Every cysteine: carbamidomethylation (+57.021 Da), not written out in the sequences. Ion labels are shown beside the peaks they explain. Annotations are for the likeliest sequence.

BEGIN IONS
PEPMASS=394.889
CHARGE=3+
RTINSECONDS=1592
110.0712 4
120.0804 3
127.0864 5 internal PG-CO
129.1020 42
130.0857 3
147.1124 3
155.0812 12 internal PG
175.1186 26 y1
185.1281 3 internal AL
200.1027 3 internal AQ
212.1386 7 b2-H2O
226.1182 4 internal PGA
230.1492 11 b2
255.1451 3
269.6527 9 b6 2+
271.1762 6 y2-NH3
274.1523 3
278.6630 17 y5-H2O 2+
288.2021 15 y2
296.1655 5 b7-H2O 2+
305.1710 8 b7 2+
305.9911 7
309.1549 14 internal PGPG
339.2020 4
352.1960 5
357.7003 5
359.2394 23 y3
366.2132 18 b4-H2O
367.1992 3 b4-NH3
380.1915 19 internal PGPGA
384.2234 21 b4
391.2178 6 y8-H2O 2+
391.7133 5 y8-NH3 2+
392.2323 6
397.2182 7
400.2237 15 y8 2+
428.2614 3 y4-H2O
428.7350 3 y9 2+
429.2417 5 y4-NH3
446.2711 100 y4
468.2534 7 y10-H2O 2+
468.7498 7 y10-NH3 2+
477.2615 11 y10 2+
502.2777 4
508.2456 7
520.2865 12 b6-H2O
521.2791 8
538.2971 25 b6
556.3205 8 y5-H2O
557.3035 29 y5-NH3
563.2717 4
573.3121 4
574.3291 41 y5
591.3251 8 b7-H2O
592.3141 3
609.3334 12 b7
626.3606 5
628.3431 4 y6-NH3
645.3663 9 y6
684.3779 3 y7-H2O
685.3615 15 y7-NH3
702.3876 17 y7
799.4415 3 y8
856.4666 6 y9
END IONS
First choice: KTPGPGAQSALR
Confidence: 99%
Matched intensity: 82%
Bonds covered: 10 of 11
Protein: Small ribosomal subunit protein uS11 (RPS14, P62263)
Residues: 106-117
Order not shown by the fragments: K1-T2

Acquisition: organism=Homo sapiens. The method of fragmentation was HCD.